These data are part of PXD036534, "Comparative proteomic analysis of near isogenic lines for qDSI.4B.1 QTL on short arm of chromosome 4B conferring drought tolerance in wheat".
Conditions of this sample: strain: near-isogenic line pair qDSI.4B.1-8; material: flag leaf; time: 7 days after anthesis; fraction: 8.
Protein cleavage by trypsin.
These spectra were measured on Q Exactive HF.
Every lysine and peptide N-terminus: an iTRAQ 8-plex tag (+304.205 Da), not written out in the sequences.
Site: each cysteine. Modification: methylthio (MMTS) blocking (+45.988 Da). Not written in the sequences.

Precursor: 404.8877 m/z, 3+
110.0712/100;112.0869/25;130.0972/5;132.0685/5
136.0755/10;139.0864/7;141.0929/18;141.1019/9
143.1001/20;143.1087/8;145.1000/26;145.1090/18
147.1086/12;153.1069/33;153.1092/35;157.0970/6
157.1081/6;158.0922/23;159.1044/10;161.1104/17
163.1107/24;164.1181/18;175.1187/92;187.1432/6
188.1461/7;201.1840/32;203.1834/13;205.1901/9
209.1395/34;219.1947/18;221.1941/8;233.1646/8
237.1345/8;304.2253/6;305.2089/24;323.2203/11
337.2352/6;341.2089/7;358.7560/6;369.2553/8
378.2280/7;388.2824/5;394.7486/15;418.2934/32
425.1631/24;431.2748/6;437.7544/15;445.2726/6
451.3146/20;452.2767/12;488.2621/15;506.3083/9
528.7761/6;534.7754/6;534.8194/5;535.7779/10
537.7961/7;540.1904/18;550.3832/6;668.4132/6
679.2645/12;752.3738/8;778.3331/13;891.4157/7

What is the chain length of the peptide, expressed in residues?
7 amino acid residues.

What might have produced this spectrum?
IVRDTCR
Estimated probability: 98%

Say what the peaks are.
R-NH3 immonium 112.0869; y1-H2O 157.1081; y1-NH3 158.0922; y1 175.1187; tag ion 305.2089; b3++ 337.2352; b4++ 394.7486; b1 418.2934; y3 425.1631; b5++ 445.2726; y4 540.1904; y5-NH3 679.2645; y6-NH3 778.3331

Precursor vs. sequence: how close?
Calculated m/z 404.8880 implies an error of -0.7 ppm.

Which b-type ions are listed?
b1, b3, b4 and b5.

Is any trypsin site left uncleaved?
1; cleavage was missed after R3.